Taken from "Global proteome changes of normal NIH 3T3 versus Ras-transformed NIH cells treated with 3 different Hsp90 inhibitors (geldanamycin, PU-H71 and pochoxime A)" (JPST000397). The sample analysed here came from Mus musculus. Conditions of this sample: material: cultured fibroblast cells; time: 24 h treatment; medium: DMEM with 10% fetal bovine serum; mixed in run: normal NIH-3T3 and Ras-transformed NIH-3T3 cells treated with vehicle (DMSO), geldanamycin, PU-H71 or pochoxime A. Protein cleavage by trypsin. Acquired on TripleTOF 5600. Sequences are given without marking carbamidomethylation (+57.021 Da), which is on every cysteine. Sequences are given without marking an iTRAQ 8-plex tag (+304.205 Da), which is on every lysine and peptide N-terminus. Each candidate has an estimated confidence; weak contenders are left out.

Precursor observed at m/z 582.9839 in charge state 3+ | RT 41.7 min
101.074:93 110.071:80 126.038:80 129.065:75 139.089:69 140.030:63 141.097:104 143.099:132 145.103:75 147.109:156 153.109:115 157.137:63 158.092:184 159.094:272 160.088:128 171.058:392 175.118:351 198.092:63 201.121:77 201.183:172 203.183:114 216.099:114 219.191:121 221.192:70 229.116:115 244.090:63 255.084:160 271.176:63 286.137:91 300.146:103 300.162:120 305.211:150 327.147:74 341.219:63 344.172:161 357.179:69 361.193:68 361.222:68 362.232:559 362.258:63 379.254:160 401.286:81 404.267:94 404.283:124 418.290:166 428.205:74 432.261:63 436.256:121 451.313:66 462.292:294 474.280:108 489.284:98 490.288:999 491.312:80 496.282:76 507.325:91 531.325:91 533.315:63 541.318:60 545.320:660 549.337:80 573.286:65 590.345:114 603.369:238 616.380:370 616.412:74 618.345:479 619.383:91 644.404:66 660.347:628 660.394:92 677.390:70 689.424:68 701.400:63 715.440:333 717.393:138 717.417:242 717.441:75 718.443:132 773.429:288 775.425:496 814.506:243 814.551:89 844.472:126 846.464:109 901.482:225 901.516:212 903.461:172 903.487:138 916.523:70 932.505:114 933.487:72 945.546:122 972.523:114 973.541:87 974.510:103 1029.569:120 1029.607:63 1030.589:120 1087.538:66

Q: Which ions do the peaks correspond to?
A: y1 +R (175.118); y2 +W (361.193); y3 +I (474.280); y4 +A (545.320); y5 +D (660.347); y6 +L (773.429); y7 +A (844.472); y8 +G (901.482); y9 +A (972.523); y10 +D (1087.538); b1 +G (362.232); b2 +Q (490.288); b3 +L (603.369); b4 +G (660.394); b5 +D (775.425); b6 +A (846.464); b7 +G (903.487); b8 +A (974.510); y1-17 (158.092); y2-17 (344.172); a2 (462.292); int. AG (129.065); int. LD-28 (201.121); int. LD (229.116); int. GDA (244.090); int. LGD (286.137); imm. W (159.094); cleaved tag (305.211)

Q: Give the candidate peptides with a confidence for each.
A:
1. GQLGDAGALDAIWR	0.99

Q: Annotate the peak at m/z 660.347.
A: The signal at m/z 660.347 is annotated y5: the last 5 residues (DAIWR), charge 1+.

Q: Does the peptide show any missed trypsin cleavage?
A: Zero.

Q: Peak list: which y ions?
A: y1, y2, y3, y4, y5, y6, y7, y8, y9 and y10.